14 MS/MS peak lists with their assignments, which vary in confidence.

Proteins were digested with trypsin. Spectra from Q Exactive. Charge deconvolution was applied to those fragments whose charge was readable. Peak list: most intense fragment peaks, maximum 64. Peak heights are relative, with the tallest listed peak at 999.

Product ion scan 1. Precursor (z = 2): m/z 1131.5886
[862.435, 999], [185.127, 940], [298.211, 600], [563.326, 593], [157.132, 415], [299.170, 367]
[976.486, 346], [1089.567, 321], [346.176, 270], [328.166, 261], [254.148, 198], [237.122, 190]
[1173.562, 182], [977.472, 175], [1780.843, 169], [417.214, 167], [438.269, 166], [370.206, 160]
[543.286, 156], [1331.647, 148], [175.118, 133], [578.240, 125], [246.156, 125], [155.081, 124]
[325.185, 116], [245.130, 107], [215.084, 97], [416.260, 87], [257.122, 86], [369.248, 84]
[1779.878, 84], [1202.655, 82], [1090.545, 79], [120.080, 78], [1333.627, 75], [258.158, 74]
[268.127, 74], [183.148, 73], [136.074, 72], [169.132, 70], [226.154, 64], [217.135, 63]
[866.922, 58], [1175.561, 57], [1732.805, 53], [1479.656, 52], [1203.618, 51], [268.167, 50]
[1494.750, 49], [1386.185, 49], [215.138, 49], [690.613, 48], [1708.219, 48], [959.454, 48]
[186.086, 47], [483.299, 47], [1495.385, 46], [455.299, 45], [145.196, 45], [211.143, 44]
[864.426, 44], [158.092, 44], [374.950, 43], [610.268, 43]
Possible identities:
#1 IMTIAPGVFGTPMMASLPEAAR picked at isotope +1 (confidence 0.75)
Assigned peaks:
y1 175.118
y2 246.156
y5 543.286
y11 1173.562
y13 1331.647
b2 245.130
b3 346.176
y1-17 158.092
b3-18 328.166
a2 217.135
immonium F 120.080

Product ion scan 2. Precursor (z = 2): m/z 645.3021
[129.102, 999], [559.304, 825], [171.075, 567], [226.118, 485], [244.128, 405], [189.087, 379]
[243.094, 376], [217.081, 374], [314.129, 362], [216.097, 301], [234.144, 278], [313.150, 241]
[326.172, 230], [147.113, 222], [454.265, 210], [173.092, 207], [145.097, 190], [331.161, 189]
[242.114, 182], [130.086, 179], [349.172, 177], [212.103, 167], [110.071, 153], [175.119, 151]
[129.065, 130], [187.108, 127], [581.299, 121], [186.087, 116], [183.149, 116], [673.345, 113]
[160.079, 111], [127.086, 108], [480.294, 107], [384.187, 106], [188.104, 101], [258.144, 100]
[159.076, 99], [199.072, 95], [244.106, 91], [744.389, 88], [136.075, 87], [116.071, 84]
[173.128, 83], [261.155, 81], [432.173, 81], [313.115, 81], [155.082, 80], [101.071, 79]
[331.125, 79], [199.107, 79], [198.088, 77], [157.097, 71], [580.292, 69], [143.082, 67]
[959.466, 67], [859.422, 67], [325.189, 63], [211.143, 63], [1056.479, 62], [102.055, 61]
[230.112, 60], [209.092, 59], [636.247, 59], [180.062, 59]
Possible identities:
#1 TDNTNANPIDKS (confidence 0.99)
Precursor mass error: +0.1 ppm | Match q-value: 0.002 | Specificity: one end was not made by the enzyme
Assigned peaks:
y2 234.144
y3 349.172
y5 559.304
y6 673.345
y7 744.389
y9 959.466
b2 217.081
b3 331.125
b4 432.173
b10 1056.479
y3-18 331.161
b2-18 199.072
b3-18 313.115
a2 189.087
internal NPI 325.189
internal PID 326.172
internal PIDK 454.265

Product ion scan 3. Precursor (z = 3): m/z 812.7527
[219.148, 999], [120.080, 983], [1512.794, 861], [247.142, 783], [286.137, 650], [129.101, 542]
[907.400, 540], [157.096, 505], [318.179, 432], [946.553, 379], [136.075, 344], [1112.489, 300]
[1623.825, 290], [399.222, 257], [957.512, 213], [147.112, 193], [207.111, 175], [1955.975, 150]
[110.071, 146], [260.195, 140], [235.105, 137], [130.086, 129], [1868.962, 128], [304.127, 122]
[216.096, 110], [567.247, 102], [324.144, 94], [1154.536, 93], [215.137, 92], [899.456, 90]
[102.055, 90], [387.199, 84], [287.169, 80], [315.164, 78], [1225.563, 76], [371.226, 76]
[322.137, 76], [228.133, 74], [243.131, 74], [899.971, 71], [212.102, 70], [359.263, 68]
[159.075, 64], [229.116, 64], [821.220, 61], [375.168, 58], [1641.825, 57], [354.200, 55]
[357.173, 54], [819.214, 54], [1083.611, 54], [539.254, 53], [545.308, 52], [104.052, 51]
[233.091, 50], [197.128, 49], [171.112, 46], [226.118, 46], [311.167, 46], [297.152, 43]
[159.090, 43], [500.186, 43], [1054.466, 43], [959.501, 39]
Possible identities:
#1 FVAYSAGVEP[+15.9949]SASAHPFTLEVLK (confidence 0.65)
Assigned peaks:
y1 147.112
y2 260.195
y3 359.263
y8 946.553
y9 1083.611
y14 1512.794
y15 1641.825
y18 1868.962
b2 247.142
b3 318.179
y1-18 129.101
y1-17 130.086
y15-18 1623.825
a2 219.148
internal GV 157.096
internal SA 159.075
internal VA 171.112
internal TL-18 197.128
internal AY-28 207.111
internal TL 215.137
internal SAG 216.096
internal AGV 228.133
internal VE 229.116
internal AY 235.105
internal LE 243.131
internal GVE 286.137
internal AYS-18 304.127
internal SAGV 315.164
internal AYS 322.137
internal AGVE 357.173
internal P[+15.9949]SASAH 567.247
immonium E 102.055
immonium H 110.071
immonium F 120.080
immonium Y 136.075

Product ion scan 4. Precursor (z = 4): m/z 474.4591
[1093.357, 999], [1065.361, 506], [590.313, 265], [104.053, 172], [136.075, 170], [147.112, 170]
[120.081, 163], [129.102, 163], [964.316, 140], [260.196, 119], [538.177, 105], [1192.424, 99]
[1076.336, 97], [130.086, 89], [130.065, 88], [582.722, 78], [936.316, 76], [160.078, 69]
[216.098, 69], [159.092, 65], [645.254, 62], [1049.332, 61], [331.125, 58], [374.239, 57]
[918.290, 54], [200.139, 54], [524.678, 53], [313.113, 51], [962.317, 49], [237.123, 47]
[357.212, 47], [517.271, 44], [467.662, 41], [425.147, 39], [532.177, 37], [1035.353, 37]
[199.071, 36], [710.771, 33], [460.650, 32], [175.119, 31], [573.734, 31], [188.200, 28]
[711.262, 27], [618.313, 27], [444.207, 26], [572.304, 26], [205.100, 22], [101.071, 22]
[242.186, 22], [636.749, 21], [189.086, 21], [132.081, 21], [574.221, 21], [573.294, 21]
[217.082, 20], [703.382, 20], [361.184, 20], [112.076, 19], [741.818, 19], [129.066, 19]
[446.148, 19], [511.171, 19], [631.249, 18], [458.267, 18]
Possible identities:
#1 MTYEQWSEVIDTNLK plus a calcium ion in place of two protons (+37.947 Da), site not determined (confidence 0.90)
Assigned peaks:
y1 147.112
y2 260.196
y3 374.239
y5 590.313
b7 964.316
b8 1093.357
b9 1192.424
y1-18 129.102
y1-17 130.086
y2-18 242.186
y3-17 357.212
y5-18 572.304
y12-17(2+) 741.818
b8-17 1076.336
a2 205.100
a7 936.316
a8 1065.361
internal SE-28 189.086
internal SE-18 199.071
internal TN 216.098
internal SE 217.082
internal DTN-18 313.113
internal DTN 331.125
internal IDTN 444.207
immonium Q 101.071
immonium M 104.053
immonium Y 136.075
immonium W 159.092

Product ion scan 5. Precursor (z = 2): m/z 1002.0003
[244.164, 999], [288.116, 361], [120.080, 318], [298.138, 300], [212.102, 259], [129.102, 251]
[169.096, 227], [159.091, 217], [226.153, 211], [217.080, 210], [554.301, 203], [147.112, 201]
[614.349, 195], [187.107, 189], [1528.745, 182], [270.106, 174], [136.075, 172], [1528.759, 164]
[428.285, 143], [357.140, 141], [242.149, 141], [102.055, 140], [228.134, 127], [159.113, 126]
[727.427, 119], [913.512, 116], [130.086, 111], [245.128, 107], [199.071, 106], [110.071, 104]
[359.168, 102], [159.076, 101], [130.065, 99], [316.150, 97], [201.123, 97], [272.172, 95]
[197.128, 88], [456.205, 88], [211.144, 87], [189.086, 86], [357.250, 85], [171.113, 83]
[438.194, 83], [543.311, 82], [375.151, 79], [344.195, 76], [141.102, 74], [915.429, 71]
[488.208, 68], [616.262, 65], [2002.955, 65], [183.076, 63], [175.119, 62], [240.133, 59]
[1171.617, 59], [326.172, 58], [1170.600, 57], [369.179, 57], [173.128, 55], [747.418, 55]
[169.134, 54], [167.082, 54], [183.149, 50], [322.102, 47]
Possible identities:
#1 VSEASPNFEQWLADALPK picked at isotope +1 (confidence 0.99)
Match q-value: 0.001
Assigned peaks:
y1 147.112
y2 244.164
y3 357.250
y4 428.285
y5 543.311
y6 614.349
y7 727.427
y8 913.512
y10 1170.600
y13 1528.759
b2 187.107
b3 316.150
y1-18 129.102
y1-17 130.086
y2-18 226.153
b2-18 169.096
b3-18 298.138
b4-18 369.179
b5-18 456.205
a2 159.113
internal AS 159.076
internal LP-28 183.149
internal SE-28 189.086
internal SE-18 199.071
internal LP 211.144
internal PN 212.102
internal SE 217.080
internal SEA-18 270.106
internal SEA 288.116
internal PNF 359.168
internal SEAS 375.151
immonium E 102.055
immonium F 120.080
immonium W 159.091

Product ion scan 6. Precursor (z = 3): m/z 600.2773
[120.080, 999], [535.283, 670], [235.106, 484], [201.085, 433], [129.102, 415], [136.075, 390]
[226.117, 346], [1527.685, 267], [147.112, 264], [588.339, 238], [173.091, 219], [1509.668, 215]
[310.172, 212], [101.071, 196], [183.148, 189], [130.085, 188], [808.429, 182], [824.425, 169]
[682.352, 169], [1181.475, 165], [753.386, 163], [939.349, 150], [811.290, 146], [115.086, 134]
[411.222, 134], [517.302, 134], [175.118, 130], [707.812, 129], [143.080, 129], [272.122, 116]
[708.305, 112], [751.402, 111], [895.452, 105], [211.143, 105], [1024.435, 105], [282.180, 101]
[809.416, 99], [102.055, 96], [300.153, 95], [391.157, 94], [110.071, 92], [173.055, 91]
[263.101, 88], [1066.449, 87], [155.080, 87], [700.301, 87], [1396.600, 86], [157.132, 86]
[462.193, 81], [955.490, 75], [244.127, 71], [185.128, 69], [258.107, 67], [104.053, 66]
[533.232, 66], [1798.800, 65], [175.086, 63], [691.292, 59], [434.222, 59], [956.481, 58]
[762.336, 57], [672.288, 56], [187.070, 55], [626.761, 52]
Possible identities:
#1 DGVLAAMDQIEAITGEK and a calcium ion in place of two protons (+37.947 Da), position not fixed by the fragments (confidence 0.90)
Assigned peaks:
y1 147.112
y4 434.222
y12(2+) 672.288
y13(2+) 707.812
y14 1527.685
b2 173.055
b3 272.122
b8 811.290
b9 939.349
b11 1181.475
y1-18 129.102
y1-17 130.085
y13-18 1396.600
a3 244.127
precursor 1798.800
immonium Q 101.071
immonium E 102.055
immonium M 104.053

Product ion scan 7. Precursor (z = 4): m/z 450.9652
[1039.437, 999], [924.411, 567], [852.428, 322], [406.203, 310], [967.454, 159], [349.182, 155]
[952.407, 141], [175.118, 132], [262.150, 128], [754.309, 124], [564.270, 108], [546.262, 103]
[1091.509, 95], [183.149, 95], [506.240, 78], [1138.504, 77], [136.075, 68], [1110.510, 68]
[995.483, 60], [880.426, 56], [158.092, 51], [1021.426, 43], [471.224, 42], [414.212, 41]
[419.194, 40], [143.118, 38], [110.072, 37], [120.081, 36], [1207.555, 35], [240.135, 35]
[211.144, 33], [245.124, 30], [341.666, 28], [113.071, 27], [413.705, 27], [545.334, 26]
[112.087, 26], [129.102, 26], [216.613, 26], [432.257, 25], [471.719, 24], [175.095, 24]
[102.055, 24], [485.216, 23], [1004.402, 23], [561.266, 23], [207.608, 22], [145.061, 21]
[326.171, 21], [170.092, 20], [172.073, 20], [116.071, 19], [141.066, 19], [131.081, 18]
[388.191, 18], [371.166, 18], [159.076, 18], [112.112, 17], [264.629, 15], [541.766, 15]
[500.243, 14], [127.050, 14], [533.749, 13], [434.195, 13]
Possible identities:
#1 DGIPLAYVGDVVGTGSSR plus a calcium ion in place of two protons (+37.947 Da), site not determined (confidence 0.40)
Assigned peaks:
y1 175.118
y2 262.150
y3 349.182
y3(2+) 175.095
y4 406.203
y6 564.270
b9 924.411
b10 1039.437
b11 1138.504
y1-17 158.092
y2-17 245.124
y4-18 388.191
y6-18 546.262
b10-18 1021.426
a11 1110.510
internal GS-18 127.050
internal GT-28 131.081
internal GT-18 141.066
internal GS 145.061
internal GT 159.076
internal IP-28 183.149
internal IP 211.144
immonium R-17 112.087
immonium Y 136.075

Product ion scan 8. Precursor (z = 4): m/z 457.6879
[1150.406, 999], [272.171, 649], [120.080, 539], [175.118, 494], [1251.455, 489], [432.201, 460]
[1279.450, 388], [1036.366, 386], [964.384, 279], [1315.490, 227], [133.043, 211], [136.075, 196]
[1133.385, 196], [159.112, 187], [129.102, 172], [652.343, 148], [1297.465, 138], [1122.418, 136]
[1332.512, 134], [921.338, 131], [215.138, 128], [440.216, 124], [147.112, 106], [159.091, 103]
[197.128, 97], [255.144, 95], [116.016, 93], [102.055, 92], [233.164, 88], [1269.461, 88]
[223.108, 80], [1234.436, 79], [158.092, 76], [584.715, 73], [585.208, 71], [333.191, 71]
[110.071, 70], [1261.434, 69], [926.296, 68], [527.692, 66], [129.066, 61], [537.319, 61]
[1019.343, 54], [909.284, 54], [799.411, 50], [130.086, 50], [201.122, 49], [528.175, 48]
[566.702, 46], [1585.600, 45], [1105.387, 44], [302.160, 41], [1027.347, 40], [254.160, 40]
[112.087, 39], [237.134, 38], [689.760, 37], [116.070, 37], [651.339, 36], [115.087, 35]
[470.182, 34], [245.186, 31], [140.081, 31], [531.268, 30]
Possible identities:
#1 EISYFFNDNEVC[+57.0215]PR, carrying a calcium ion in place of two protons (+37.947 Da) at an undetermined site (confidence 0.40)
Assigned peaks:
y1 175.118
y2 272.171
y3 432.201
y4 531.268
y12 1585.600
b10 1297.465
y1-17 158.092
y2-18 254.160
y2-17 255.144
b8-18 1036.366
b9-18 1150.406
b10-18 1279.450
a1 102.055
a2 215.138
internal IS 201.122
immonium R-17 112.087
immonium F 120.080
immonium C(cam) 133.043
immonium Y 136.075

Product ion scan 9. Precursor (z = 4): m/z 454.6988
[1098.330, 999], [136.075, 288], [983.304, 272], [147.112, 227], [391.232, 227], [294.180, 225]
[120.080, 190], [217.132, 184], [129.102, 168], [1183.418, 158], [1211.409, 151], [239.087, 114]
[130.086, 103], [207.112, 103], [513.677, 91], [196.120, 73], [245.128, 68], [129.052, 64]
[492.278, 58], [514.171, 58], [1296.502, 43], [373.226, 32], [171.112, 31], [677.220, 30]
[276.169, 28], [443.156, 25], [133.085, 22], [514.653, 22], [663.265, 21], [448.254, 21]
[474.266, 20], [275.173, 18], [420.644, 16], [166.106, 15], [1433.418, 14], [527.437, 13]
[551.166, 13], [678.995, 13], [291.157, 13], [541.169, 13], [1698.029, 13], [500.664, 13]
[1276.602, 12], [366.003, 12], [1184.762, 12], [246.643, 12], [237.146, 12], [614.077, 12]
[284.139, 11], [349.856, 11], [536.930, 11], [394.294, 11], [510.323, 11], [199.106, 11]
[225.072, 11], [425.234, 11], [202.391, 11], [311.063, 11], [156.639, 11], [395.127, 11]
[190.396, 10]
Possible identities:
#1 AYDEGFFDDLITPFK plus a calcium ion in place of two protons (+37.947 Da), site not determined (confidence 0.90)
Assigned peaks:
y1 147.112
y2 294.180
y3 391.232
y3(2+) 196.120
y4 492.278
y4(2+) 246.643
b8 983.304
b9 1098.330
b10 1211.409
y1-18 129.102
y1-17 130.086
y2-18 276.169
y4-18 474.266
a2 207.112
a10 1183.418
internal TP-28 171.112
internal TP 199.106
internal PF-28 217.132
internal PF 245.128
immonium F 120.080
immonium Y 136.075

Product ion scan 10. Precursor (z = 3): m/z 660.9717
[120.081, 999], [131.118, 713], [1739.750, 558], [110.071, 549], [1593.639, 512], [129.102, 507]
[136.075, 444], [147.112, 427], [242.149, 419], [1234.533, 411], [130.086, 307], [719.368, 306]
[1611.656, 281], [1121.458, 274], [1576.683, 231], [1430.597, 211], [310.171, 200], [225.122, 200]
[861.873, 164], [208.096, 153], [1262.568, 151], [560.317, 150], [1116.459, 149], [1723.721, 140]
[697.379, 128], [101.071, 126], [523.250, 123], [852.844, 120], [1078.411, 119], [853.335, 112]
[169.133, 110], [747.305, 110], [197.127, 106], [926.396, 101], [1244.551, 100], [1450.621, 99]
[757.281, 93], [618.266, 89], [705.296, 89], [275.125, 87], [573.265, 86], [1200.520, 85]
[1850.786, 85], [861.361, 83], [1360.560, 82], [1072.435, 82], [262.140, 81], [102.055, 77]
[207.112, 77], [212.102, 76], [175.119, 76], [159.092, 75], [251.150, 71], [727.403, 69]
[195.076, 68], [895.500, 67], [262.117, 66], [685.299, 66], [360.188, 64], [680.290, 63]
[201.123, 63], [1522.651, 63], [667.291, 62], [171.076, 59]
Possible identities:
#1 LQYAQDTYGAIPVNFDK + a calcium ion in place of two protons (+37.947 Da) (site open) (confidence 0.90)
Assigned peaks:
y1 147.112
y2 262.140
y4 523.250
y6 719.368
y6(2+) 360.188
y14 1576.683
y15 1739.750
b2 242.149
b6 757.281
b9 1078.411
y1-18 129.102
y1-17 130.086
y12-17 1360.560
y12-18(2+) 680.290
y15-17(2+) 861.873
y16-17 1850.786
b2-17 225.122
internal PV-28 169.133
internal PV 197.127
internal NF 262.117
internal PVNFD 573.265
immonium Q 101.071
immonium F 120.081
immonium Y 136.075

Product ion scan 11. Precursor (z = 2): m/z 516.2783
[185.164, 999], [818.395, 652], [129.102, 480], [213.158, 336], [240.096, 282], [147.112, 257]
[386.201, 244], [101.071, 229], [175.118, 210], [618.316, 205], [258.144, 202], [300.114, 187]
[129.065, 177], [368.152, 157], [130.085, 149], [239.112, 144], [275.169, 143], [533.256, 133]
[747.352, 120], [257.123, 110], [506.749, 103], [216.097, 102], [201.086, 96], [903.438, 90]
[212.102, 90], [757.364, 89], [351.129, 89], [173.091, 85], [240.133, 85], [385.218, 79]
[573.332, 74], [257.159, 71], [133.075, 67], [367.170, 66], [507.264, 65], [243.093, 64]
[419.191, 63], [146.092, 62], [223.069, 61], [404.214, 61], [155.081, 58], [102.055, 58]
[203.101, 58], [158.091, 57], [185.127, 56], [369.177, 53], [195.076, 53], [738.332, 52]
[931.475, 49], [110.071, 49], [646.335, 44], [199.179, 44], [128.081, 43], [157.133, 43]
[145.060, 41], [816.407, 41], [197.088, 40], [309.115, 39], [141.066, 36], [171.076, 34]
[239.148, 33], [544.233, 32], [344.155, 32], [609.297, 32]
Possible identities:
#1 VLAESQQQK picked at isotope +1 (confidence 0.90)
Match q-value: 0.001
Assigned peaks:
y1 147.112
y2 275.169
y5 618.316
y6 747.352
y7 818.395
y8 931.475
b2 213.158
y1-18 129.102
y1-17 130.085
y2-18 257.159
y2-17 258.144
y3-18 385.218
y3-17 386.201
a2 185.164
precursor-17(2+) 507.264
internal LA-28 157.133
internal AE-28 173.091
internal LA 185.127
internal AE 201.086
internal SQ 216.097
internal QQ 257.123
internal SQQ 344.155
immonium Q 101.071
immonium E 102.055

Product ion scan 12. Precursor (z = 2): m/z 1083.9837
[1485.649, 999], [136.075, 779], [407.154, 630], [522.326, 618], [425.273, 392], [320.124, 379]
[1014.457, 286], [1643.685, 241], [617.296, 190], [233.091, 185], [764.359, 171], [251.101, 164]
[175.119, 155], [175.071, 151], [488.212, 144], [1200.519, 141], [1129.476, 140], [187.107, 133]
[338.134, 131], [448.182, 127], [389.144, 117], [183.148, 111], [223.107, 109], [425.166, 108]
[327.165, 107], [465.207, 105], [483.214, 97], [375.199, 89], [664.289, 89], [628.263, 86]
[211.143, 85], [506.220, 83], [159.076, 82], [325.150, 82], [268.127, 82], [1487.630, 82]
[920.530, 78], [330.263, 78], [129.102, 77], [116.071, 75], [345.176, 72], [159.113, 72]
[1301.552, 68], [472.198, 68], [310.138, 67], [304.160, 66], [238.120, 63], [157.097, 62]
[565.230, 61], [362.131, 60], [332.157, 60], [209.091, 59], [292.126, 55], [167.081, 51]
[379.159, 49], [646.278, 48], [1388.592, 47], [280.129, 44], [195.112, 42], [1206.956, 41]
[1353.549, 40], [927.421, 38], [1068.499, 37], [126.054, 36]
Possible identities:
#1 SSYSVGTPSTADSYFNQAER (confidence 0.99)
Precursor mass error: +1.2 ppm | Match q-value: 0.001 | Specificity: one end was not made by the enzyme
Assigned peaks:
y1 175.119
y2 304.160
y3 375.199
y5 617.296
y6 764.359
y7 927.421
y8 1014.457
y9 1129.476
y10 1200.519
y11 1301.552
y12 1388.592
y13 1485.649
y15 1643.685
b2 175.071
b3 338.134
b4 425.166
b3-18 320.124
b4-18 407.154
b5-18 506.220
b7-18 664.289
a3 310.138
internal VG-28 129.102
internal VG 157.097
internal GT 159.076
internal SV-28 159.113
internal SV 187.107
internal SY-28 223.107
internal SY-18 233.091
internal SY 251.101
internal SVGT 345.176
internal PSTAD 472.198
immonium Y 136.075

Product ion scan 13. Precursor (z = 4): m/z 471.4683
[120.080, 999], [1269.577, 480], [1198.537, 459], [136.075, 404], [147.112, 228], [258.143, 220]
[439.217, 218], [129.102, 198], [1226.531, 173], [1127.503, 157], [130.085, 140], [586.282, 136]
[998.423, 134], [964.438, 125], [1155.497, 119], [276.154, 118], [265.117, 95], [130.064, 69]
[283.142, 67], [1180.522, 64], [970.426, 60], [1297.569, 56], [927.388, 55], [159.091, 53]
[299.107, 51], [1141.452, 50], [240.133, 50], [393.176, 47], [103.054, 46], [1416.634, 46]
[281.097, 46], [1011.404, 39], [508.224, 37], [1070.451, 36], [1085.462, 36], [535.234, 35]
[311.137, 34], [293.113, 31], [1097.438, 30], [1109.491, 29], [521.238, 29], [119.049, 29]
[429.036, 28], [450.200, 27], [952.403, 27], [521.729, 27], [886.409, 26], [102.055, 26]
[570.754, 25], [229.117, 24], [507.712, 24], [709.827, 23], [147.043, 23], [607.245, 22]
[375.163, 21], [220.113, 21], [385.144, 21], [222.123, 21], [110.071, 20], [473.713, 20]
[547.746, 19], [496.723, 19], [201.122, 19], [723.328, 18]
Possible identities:
#1 LDELWSPIYAAFYEK with a calcium ion in place of two protons (+37.947 Da) (unlocalised) (confidence 0.90)
Assigned peaks:
y1 147.112
y2 276.154
y3 439.217
y3(2+) 220.113
y4 586.282
b2 229.117
b9 1155.497
b10 1226.531
b11 1297.569
y1-18 129.102
y1-17 130.085
y2-18 258.143
a2 201.122
a9 1127.503
a10 1198.537
a11 1269.577
internal YE-28 265.117
internal FY-28 283.142
internal YE 293.113
internal FY 311.137
immonium E 102.055
immonium F 120.080
immonium Y 136.075
immonium W 159.091

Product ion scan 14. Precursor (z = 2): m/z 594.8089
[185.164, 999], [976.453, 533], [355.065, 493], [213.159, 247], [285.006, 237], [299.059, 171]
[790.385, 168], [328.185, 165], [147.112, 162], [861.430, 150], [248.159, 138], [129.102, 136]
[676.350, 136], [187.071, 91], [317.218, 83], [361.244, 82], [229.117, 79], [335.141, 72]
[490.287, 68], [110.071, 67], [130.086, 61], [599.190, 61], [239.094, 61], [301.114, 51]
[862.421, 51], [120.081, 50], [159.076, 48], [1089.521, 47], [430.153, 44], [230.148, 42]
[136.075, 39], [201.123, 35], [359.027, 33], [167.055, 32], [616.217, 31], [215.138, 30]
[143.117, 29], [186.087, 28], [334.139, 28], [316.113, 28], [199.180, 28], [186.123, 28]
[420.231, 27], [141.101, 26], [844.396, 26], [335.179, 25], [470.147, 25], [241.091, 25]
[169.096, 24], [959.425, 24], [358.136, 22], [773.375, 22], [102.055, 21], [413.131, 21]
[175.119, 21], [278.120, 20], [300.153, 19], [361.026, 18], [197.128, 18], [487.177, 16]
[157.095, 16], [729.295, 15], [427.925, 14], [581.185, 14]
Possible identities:
#1 VLDANGQ[+0.9840]EITK (confidence 0.95)
Precursor mass error: -0.1 ppm | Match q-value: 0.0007
Assigned peaks:
y1 147.112
y2 248.159
y3 361.244
y4 490.287
y6 676.350
y7 790.385
y8 861.430
y9 976.453
b2 213.159
b3 328.185
y1-18 129.102
y1-17 130.086
y2-18 230.148
y8-17 844.396
y9-17 959.425
a2 185.164
internal DA-28 159.076
internal AN 186.087
internal DA 187.071
internal IT-18 197.128
internal LD-28 201.123
internal IT 215.138
internal LD 229.117
internal LDA 300.153
internal DAN 301.114
internal GQ[+0.9840]E 316.113
internal DANG 358.136
internal NGQ[+0.9840]E 430.153
immonium E 102.055